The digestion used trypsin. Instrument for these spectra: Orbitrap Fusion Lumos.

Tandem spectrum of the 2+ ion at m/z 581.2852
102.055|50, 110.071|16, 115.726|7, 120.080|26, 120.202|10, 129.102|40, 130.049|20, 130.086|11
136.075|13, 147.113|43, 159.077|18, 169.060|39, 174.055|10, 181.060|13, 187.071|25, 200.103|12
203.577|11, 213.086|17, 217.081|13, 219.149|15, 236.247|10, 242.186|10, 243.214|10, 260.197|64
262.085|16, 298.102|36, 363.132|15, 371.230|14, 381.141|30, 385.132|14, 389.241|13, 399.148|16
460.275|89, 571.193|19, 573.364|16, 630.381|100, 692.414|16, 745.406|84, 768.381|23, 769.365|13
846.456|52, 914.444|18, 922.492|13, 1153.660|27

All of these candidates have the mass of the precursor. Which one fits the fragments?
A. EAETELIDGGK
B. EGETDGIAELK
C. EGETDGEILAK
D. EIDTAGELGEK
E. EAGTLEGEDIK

B (EGETDGIAELK). Count of matched b and y ions: 1 for A, 9 for B, 6 for C, 1 for D and 2 for E.

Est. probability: 99%
Matched peaks:
- a1, 102.055
- y1-H2O, 129.102
- y1-NH3, 130.086
- y1, 147.113
- a2, 159.077
- b2-H2O, 169.060
- b2, 187.071
- internal TD, 217.081
- y2-H2O, 242.186
- y2, 260.197
- b3-H2O, 298.102
- y3-H2O, 371.230
- y3, 389.241
- b4-H2O, 399.148
- y4, 460.275
- b6-H2O, 571.193
- y5, 573.364
- y6, 630.381
- y7, 745.406
- y8, 846.456